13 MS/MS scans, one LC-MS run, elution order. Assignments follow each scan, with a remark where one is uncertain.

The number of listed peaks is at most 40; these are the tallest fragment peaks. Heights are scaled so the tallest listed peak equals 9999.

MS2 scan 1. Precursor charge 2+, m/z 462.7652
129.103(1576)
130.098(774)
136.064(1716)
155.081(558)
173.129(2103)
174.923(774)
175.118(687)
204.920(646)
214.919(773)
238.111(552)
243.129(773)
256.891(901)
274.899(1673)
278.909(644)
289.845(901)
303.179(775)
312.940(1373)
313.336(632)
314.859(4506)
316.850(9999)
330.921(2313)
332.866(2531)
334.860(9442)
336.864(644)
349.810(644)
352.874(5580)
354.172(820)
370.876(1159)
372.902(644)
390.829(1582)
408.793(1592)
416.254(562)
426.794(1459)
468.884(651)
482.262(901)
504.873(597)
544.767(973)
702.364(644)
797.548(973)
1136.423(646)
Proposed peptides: {"KPLDPAQR": 0.25}
Annotated peaks:
m/z 175.12: y1
m/z 303.18: y2

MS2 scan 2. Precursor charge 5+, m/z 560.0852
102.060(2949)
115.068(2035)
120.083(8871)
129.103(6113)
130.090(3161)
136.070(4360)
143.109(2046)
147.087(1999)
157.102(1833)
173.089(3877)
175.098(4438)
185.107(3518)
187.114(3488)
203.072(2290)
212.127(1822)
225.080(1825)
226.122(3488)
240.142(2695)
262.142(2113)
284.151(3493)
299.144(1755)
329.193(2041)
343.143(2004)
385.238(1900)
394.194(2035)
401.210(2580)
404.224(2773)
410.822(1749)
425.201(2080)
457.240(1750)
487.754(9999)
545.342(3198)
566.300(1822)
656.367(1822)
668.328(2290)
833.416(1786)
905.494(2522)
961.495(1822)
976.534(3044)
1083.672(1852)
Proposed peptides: unidentified

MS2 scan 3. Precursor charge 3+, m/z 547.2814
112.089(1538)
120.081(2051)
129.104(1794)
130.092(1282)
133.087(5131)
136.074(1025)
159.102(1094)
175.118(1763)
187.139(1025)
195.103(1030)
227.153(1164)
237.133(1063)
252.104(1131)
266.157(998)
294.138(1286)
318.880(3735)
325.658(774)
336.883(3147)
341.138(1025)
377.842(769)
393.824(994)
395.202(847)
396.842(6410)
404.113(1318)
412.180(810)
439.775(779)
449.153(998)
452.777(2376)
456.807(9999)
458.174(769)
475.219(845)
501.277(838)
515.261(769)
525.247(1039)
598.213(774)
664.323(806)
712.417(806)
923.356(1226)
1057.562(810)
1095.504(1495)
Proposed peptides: not identified

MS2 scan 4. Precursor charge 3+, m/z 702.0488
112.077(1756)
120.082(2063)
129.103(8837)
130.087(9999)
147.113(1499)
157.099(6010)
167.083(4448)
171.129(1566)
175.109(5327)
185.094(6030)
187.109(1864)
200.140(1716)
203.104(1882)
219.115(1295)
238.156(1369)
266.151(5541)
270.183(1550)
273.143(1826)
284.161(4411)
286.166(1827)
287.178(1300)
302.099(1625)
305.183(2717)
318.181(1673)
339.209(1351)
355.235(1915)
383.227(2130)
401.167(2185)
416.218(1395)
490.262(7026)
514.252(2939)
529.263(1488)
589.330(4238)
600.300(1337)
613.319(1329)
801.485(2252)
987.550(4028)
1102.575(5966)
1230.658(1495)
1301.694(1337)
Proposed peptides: not identified

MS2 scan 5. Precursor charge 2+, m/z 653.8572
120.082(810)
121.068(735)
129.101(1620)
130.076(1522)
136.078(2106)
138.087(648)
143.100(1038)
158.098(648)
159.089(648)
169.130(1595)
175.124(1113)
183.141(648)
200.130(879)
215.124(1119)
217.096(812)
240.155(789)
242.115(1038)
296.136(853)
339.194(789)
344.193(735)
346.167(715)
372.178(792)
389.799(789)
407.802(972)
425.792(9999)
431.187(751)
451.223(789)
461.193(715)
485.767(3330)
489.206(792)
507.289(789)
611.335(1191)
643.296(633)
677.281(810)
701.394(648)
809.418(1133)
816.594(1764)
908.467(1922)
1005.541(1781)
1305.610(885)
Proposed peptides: {"STIPVGFTSELR": 0.65}
Annotated peaks:
m/z 809.42: y7
m/z 908.47: y8
m/z 1005.54: y9
m/z 120.08: imm. F

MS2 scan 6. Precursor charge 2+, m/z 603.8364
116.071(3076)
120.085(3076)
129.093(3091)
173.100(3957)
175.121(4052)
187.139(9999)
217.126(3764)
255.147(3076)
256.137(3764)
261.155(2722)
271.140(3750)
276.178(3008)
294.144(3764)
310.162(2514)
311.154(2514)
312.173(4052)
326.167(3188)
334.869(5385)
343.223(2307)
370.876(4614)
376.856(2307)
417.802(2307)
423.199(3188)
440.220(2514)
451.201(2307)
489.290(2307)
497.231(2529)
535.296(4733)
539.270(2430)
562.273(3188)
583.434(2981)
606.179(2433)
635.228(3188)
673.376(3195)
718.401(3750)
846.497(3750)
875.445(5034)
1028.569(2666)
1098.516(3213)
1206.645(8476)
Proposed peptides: unknown

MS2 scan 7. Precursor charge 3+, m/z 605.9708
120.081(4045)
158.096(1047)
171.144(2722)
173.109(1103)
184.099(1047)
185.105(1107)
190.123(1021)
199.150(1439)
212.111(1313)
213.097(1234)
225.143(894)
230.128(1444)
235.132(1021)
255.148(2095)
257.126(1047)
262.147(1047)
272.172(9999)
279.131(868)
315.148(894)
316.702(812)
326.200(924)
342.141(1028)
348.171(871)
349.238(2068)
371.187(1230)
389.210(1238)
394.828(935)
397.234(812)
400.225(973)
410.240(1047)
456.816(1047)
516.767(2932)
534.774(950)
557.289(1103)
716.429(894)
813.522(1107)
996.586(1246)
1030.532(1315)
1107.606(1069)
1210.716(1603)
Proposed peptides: {"ADGDVVRGTQVWDIER": 0.35}
Annotated peaks:
m/z 400.23: y3-NH3
m/z 348.17: b7-H2O(2+)

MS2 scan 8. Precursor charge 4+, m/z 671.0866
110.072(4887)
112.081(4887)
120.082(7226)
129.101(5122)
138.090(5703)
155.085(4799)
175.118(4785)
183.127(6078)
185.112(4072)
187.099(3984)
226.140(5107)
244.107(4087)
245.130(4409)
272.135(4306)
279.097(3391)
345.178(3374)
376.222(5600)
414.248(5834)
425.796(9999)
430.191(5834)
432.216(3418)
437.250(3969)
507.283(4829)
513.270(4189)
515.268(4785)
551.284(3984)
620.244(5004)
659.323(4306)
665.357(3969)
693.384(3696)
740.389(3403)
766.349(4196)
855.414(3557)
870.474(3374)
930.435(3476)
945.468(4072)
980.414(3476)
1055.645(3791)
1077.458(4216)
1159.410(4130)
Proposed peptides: unassigned

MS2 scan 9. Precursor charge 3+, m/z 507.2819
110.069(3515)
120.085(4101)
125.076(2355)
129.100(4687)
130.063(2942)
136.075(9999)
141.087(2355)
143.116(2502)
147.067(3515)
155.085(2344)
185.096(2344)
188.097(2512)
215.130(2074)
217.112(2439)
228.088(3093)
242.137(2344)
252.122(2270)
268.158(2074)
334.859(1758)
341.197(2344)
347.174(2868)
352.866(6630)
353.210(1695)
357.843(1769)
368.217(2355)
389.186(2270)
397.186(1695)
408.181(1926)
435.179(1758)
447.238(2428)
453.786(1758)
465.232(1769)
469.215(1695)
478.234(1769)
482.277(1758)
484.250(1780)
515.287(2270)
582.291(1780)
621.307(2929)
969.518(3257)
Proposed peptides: unknown

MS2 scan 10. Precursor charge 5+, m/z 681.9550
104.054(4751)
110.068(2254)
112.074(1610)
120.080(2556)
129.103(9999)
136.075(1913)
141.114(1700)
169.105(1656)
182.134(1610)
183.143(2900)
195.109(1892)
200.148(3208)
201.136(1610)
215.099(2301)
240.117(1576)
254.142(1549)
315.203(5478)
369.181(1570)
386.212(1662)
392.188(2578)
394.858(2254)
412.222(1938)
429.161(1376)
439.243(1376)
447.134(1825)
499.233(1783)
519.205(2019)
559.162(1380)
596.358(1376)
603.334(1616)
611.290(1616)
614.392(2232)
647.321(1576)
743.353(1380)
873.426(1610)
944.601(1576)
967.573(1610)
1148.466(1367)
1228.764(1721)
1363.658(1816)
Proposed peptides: unassigned

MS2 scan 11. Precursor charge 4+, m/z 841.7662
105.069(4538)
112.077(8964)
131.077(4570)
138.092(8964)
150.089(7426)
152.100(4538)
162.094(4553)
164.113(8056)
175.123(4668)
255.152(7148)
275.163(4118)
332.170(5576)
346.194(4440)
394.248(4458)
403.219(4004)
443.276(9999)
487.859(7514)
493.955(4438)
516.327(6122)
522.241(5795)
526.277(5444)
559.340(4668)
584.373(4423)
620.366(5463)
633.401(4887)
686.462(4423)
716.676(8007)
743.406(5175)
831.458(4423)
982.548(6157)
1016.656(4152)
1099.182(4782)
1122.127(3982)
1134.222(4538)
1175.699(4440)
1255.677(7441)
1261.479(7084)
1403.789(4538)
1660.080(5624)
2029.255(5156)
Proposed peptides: unidentified

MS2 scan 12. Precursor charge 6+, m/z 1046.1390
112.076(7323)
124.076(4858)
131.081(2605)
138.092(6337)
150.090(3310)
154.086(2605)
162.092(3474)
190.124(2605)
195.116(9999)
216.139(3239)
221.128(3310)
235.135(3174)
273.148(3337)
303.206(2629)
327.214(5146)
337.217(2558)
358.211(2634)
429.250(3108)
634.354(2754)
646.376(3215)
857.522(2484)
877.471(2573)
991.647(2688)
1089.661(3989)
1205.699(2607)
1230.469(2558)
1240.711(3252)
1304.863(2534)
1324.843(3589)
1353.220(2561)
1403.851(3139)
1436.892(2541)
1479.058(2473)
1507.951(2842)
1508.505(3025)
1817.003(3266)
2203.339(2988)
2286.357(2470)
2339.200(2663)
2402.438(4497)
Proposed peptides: not identified

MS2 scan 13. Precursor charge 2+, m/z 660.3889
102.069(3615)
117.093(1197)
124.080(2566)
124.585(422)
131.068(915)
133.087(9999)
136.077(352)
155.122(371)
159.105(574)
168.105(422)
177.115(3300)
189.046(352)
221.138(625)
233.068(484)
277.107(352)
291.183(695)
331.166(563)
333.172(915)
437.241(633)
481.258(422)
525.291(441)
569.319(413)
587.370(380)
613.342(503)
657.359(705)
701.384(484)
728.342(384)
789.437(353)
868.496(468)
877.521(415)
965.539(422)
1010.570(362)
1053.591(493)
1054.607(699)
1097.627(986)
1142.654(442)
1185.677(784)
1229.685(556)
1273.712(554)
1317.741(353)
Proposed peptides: no reliable match

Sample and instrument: Sampled organism(s): Corynebacterium glutamicum ATCC 13032. Experimental condition: strain: ATCC 13032; genotype: wild type; material: cells; medium: glucose minimal medium; time: late exponential phase; treatment: regular iron; dose: 36 µM iron. The sample was digested using trypsin. Data acquired on TripleTOF 6600.